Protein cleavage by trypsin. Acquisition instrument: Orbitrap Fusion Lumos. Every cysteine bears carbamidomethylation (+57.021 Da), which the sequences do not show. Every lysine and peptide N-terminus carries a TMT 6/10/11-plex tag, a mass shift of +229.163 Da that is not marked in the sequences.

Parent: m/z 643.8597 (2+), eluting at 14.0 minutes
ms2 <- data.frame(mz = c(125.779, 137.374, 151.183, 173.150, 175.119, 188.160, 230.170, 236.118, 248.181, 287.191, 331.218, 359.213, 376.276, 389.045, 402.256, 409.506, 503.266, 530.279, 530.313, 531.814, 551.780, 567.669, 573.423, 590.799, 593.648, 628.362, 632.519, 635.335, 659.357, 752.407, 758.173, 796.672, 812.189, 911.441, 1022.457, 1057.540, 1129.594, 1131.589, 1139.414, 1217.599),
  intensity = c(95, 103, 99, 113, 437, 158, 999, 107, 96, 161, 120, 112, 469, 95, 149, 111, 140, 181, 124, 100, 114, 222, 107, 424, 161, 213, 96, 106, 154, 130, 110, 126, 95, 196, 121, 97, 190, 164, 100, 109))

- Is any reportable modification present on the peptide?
  Nope.

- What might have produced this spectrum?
  #1 TAQEHDK, probability 95%

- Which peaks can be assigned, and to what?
  376.28 is y1 | 628.36 is y3 | 331.22 is b1 | 402.26 is b2 | 530.31 is b3 | 659.36 is b4 | 911.44 is b6 | 230.17 is cleaved tag

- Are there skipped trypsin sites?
  There are none.

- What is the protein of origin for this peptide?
  Vacuolar protein sorting-associated protein VTA1 homolog (Vta1, Q9CR26), residues 23 to 29.